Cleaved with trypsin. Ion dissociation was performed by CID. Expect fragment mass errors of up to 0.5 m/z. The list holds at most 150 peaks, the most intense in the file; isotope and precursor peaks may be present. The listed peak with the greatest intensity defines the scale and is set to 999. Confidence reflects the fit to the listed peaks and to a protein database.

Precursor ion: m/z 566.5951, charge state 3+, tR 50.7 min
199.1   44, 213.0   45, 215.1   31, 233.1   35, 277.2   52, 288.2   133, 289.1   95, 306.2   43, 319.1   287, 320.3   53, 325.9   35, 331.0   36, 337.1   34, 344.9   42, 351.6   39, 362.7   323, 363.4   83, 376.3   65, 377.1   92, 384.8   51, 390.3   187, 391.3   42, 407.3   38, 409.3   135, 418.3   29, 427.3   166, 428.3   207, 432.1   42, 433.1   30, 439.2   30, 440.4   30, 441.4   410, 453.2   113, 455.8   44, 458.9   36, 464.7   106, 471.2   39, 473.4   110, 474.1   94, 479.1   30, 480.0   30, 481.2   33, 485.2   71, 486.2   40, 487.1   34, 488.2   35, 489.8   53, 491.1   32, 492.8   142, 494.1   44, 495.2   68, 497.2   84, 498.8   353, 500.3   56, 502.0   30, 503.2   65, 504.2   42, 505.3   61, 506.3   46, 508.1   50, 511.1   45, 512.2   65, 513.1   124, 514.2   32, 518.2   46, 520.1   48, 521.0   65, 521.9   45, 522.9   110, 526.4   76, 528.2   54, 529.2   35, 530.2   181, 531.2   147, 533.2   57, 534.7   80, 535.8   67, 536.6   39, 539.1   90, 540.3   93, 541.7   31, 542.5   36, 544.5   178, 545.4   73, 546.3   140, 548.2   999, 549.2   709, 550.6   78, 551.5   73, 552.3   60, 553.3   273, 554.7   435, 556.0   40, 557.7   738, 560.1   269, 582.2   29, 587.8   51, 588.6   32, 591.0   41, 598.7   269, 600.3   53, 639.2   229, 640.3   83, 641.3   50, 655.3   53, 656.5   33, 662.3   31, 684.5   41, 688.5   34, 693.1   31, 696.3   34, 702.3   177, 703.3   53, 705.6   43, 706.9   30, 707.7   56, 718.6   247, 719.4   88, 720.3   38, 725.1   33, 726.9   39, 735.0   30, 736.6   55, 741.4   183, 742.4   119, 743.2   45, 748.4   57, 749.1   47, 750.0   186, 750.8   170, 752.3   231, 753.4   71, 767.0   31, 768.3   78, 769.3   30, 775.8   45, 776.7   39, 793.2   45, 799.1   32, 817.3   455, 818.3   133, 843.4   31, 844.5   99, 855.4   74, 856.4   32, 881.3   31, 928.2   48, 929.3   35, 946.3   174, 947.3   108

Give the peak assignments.
y3 at 289.1; y4 at 390.3; y5 at 553.3; y6 at 702.3; y7 at 817.3; y7++ at 409.3; y8 at 946.3; y8++ at 474.1; y9++ at 530.2; b7 at 752.3; b8++ at 441.4; b9++ at 498.8; y4 isotope at 391.3; y6 isotope at 703.3; b7 isotope at 753.4; y7 isotope at 818.3; y8 isotope at 947.3

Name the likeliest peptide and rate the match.
LLHM(+15.99)AGIEDC(+45.99)YTAAK
Confidence: near certain, 99%
Next best: nothing close

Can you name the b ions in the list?
b7, b8 and b9.

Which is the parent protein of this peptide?
Small ribosomal subunit protein uS5 (rps-2, P51403, Caenorhabditis elegans), residues 209 to 223.

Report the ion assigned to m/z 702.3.
The ion observed at m/z 702.3 is y6. It represents the last 6 residues (CYTAAK), charge 1+.